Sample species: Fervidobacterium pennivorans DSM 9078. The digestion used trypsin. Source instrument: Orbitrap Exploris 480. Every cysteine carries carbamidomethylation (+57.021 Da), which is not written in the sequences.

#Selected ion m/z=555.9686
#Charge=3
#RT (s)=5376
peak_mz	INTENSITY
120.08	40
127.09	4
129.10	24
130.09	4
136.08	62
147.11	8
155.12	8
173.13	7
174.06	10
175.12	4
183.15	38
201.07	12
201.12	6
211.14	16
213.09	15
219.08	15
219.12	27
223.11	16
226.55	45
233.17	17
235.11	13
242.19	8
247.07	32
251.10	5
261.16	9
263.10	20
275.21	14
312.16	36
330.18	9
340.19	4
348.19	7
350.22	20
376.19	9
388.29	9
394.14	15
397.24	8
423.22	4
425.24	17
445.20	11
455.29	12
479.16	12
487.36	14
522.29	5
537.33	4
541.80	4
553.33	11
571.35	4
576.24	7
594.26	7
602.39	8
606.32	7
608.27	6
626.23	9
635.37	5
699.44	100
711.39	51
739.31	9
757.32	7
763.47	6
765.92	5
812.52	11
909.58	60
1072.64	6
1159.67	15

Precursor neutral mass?
The m/z less the proton mass (1.00728), all multiplied by 3, is 1664.884 Da.

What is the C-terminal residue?
K, that is, lysine.

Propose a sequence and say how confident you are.
MDFLSYPLPDVLKK
Match confidence: 99%

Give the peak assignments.
Imm-F = 120.08, y1-H2O = 129.10, y1-NH3 = 130.09, Imm-Y = 136.08, y1 = 147.11, int(LS-CO) = 173.13, int(PL-CO) = 183.15, int(LS) = 201.12, int(PL) = 211.14, int(PD) = 213.09, a2 = 219.08, int(SY-CO) = 223.11, int(FL-CO) = 233.17, int(DF-CO) = 235.11, int(LK) = 242.19, b2 = 247.07, int(SY) = 251.10, int(FL) = 261.16, int(DF) = 263.10, y2 = 275.21, int(PDV) = 312.16, int(FLS-H2O) = 330.18, int(FLS) = 348.19, y6++ = 350.22, int(DFL) = 376.19, y3 = 388.29, b3 = 394.14, int(LPDV) = 425.24, y8++ = 455.29, y4 = 487.36, int(PLPDV) = 522.29, int(PDVLK) = 553.33, b5-H2O = 576.24, b5 = 594.26, y5 = 602.39, int(PLPDVL) = 635.37, y6 = 699.44, b6-H2O = 739.31, b6 = 757.32, y7 = 812.52, y8 = 909.58, y9 = 1072.64, y10 = 1159.67

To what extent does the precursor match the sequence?
The calculated m/z equals 555.9689; accordingly, the error equals -0.5 ppm.

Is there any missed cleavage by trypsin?
1 in total, after K13.

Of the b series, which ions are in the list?
b2, b3, b5 and b6.

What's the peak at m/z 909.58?
m/z 909.58, ion y8, the last 8 residues (PLPDVLKK), charge 1+.